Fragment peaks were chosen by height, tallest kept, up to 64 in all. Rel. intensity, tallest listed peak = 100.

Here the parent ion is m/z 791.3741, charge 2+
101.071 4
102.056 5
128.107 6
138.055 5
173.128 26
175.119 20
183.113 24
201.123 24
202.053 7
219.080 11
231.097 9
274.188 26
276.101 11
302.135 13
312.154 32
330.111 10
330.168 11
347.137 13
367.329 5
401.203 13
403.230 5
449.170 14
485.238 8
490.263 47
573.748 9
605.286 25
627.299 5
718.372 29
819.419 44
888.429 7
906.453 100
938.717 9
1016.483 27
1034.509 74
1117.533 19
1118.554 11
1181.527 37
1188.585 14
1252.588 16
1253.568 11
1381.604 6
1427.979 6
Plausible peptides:
- VTEAM[Oxidation]QSTLDSEVR (very high, 98%)
Molecular formula: C63H108N18O27S | Monoisotopic mass: 1580.7352 Da | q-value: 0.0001
Peak assignments:
Imm-Q: 101.071
Imm-E: 102.056
a2: 173.128
y1: 175.119
b2-H2O: 183.113
b2: 201.123
int. AM[Oxidation]: 219.080
int. TE: 231.097
y2: 274.188
int. M[Oxidation]Q: 276.101
int. TEA: 302.135
b3-H2O: 312.154
b3: 330.168
int. AM[Oxidation]Q: 347.137
b4: 401.203
y3: 403.230
int. TEAM[Oxidation]: 449.170
y4: 490.263
y5: 605.286
y6: 718.372
y7: 819.419
y8: 906.453
y9: 1034.509
y11-CH4SO: 1188.585
y11: 1252.588

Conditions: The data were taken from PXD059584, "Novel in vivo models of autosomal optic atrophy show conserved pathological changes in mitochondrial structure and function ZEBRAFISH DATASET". The sample is from Danio rerio. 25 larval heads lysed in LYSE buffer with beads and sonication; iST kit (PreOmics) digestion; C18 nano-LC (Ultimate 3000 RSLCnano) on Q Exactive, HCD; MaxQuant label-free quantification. Conditions of this sample: material: larval heads. Proteins were subjected to digestion with trypsin. The measurements were made on Q Exactive. Note that fragments of known charge are reported as if singly charged.